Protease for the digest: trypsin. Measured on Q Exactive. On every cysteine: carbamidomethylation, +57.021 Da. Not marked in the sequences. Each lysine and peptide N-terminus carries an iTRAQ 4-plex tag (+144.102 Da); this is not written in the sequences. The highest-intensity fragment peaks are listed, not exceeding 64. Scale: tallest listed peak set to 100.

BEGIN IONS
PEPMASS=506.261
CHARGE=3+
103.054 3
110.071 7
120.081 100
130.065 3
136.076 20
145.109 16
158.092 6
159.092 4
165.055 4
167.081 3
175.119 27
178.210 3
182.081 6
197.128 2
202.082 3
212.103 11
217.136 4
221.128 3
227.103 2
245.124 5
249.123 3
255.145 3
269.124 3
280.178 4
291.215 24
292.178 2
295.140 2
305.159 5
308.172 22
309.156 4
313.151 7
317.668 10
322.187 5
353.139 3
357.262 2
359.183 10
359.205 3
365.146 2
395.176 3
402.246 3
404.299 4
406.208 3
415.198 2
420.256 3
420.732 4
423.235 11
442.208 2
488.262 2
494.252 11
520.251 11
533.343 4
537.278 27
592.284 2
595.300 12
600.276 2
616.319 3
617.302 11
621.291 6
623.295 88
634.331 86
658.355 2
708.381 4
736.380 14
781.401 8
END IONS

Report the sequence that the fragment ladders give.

The precursor at m/z 506.261 with charge 3+ has a neutral mass of 1515.761 Da.

y ions, from the C-terminus, starting at water plus a proton (19.018):
y1 175.119: +156.101 = R
y2 322.187: +147.068 = F
y3 423.235: +101.048 = T
y4 537.278: +114.043 = N
y5 634.331: +97.053 = P
y6 781.401: +147.070 = F
Delta (MH+ - last y): 735.37 = unidentified residues

b ladder, read from the N-terminal end, beginning with a proton (1.007):
b1 308.172: +307.165 = Y with the terminal +144.10
b2 494.252: +186.080 = W
b3 623.295: +129.043 = E
b4 736.380: +113.085 = L/I

Assigned peptide YWEIFPNTFR, theoretical mass 1515.763 Da. Note that the steps do not separate L from I.

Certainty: confident, 99%
Matched peaks: {"120.081": "imm. F", "136.076": "imm. Y", "145.109": "whole tag", "158.092": "y(1)-NH3", "159.092": "imm. W", "175.119": "y(1)", "212.103": "internal-PN", "221.128": "internal-TF-CO", "249.123": "internal-TF", "280.178": "a(1)", "295.140": "internal-PNT-H2O", "305.159": "y(2)-NH3", "308.172": "b(1)", "309.156": "y(5)-NH3++", "313.151": "internal-PNT", "317.668": "y(5)++", "322.187": "y(2)", "406.208": "y(3)-NH3", "423.235": "y(3)", "494.252": "b(2)", "520.251": "y(4)-NH3", "537.278": "y(4)", "595.300": "a(3)", "616.319": "y(5)-H2O", "617.302": "y(5)-NH3", "623.295": "b(3)", "634.331": "y(5)", "708.381": "a(4)", "736.380": "b(4)", "781.401": "y(6)"}